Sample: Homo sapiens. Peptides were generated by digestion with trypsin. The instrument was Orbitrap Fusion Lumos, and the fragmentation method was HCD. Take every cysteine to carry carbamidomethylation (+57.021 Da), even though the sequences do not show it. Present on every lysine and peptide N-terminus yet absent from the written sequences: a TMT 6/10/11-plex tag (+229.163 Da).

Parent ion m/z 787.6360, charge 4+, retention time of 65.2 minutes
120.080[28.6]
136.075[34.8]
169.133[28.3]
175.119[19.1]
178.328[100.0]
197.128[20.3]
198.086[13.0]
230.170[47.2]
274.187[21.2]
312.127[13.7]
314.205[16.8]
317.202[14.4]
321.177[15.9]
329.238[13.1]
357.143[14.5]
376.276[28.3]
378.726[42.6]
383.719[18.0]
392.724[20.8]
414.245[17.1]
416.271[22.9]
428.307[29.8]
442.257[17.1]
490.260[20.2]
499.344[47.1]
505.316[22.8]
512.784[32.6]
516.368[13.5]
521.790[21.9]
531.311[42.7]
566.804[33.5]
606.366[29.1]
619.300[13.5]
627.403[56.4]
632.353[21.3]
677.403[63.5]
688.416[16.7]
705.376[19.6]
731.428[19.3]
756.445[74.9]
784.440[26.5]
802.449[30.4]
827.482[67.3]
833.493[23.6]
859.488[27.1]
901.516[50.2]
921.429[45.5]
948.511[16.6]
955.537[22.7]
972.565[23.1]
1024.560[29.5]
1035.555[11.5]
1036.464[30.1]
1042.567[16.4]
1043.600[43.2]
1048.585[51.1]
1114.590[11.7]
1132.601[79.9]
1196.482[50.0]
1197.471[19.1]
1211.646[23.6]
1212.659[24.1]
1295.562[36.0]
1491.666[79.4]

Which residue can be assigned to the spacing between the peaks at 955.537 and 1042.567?
That is a gap of 87.030, so it matches serine (S) (residue mass 87.032).

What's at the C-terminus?
The residue is arginine (R).

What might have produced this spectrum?
VVAQEAQSLGGQCVPVVCDSSQESEVR (confidence 0.99)

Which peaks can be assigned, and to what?
1491.67 y13, 756.45 b5, 827.48 b6, 627.40 b4, 1196.48 y10, 230.17 tag ion, 499.34 b3, 921.43 y8, 1295.56 y11, 1036.46 y9, 428.31 b2, 1024.56 b8-18, 955.54 b7, 274.19 y2, 490.26 y4, 175.12 y1, 1042.57 b8, 619.30 y5, 329.24 b1

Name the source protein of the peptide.
Dehydrogenase/reductase SDR family member 1 (DHRS1, Q96LJ7), residues 46 to 72.